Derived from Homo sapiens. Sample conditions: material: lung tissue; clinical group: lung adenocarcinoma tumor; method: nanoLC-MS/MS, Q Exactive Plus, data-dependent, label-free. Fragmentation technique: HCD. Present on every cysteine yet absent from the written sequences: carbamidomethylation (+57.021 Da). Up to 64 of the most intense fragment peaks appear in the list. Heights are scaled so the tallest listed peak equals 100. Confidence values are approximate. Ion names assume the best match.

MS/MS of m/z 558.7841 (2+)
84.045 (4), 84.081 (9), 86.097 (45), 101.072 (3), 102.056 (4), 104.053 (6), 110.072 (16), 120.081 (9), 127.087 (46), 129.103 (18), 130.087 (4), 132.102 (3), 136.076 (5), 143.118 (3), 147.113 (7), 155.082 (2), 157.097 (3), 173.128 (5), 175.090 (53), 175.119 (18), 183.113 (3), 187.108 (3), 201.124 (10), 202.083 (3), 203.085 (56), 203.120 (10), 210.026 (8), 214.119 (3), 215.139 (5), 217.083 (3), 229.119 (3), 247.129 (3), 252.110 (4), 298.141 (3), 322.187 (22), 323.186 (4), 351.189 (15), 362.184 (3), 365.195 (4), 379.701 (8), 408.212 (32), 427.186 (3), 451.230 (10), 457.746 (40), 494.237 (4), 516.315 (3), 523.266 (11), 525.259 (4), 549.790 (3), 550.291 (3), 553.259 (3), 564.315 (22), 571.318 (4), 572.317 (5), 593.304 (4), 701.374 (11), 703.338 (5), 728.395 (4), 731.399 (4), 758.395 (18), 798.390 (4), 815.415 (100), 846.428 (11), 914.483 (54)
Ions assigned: {"y1": 175.119, "y2": 322.187, "y3": 451.230, "y4": 564.315, "y5": 701.374, "y5^2": 351.189, "y6": 758.395, "y6^2": 379.701, "y7": 815.415, "y7^2": 408.212, "y8": 914.483, "y8^2": 457.746, "y9^2": 523.266, "b2": 203.085, "b6": 553.259, "y7-NH3": 798.390, "a2": 175.090, "a6": 525.259, "int(VG-CO)": 129.103, "int(VG)": 157.097, "int(VGG)": 214.119, "int(GGH)": 252.110, "int(GGHL)": 365.195, "imm(E-H2O)": 84.045, "imm(L/I)": 86.097, "imm(E)": 102.056, "imm(M)": 104.053, "imm(H)": 110.072, "imm(F)": 120.081}
First choice: AMVGGHLEFR, 0.99
Molecular formula: C49H77N15O13S
Monoisotopic mass: 1115.5546 Da
Error: -0.9 ppm
Order not shown by the fragments: none